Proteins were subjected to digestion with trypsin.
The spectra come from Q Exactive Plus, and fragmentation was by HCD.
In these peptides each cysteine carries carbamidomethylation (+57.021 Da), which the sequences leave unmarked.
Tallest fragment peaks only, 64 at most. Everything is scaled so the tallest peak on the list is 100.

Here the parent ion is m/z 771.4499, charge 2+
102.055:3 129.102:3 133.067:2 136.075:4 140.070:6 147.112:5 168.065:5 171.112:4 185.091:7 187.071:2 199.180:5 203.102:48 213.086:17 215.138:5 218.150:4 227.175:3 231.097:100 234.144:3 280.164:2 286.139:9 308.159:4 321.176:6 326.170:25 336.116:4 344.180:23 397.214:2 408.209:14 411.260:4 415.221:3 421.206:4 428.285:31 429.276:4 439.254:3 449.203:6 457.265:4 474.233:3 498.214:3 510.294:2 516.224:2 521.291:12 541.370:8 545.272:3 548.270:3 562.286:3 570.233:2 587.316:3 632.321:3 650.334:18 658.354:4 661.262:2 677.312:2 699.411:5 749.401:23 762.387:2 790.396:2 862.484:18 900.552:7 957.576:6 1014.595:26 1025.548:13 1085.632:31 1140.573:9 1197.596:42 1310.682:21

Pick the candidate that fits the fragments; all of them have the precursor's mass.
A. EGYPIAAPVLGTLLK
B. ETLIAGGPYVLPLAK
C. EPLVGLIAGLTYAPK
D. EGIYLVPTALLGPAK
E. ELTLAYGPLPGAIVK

Choice B, ETLIAGGPYVLPLAK.

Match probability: 0.99
Assignments:
102.055	a1
129.102	y1-H2O
136.075	Imm-Y
147.112	y1
199.180	int. LI-CO
203.102	a2
213.086	b2-H2O
215.138	int. TL
218.150	y2
227.175	int. LI
231.097	b2
326.170	b3-H2O
344.180	b3
411.260	y4-NH3
428.285	y4
439.254	b4-H2O
457.265	b4
510.294	b5-H2O
541.370	y5
900.552	y8
957.576	y9
1014.595	y10
1085.632	y11